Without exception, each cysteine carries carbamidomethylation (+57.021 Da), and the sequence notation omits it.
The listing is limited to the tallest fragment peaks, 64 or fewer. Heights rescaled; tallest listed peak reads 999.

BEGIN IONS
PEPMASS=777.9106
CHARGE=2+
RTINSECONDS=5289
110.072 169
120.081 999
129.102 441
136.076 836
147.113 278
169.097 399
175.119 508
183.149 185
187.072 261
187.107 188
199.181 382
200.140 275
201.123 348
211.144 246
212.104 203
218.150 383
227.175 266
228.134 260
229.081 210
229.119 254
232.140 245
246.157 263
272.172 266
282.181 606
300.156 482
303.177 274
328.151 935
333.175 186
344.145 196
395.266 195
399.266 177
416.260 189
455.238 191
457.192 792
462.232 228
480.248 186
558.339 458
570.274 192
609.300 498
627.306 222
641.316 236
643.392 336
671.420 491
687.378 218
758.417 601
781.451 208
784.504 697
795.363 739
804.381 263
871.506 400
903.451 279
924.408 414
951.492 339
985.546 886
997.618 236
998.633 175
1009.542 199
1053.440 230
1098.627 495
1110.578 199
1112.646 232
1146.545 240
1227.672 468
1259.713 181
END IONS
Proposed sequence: (+42.01)-ADVELNIDNLIQR (prob. 99%)
Mods: acetylation on the N-terminus; Formula: C66H111N19O24; Calculated monoisotopic mass: 1553.8049 Da; Mass error: +1.1 ppm; Intensity explained: 31%; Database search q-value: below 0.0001; Protein: Serine/threonine-protein phosphatase (100120879, A0A7M7QI23); Order taken from the database: A1-D2, N9-L10
What each peak is: 175.119 y1 | 229.081 b2 | 300.156 a3 | 303.177 y2 | 328.151 b3 | 344.145 internal-DVE | 416.260 y3 | 457.192 b4 | 570.274 b5 | 643.392 y5 | 758.417 y6 | 871.506 y7 | 985.546 y8 | 1098.627 y9 | 1227.672 y10
Probable second peptide in the scan: AFVHWYVGEGMEEGEFSEAR (3+), giving 246.157 y2 | 455.238 b4 | 462.232 y4 | 609.300 y5 | 641.316 b5 | 795.363 y7 | 804.381 b6 | 903.451 b7 | 924.408 y8 | 1146.545 b10

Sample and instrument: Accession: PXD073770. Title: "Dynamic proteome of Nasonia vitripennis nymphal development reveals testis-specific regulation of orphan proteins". Sample species: Nasonia vitripennis. enzyme=trypsin. Data were collected on Q Exactive HF.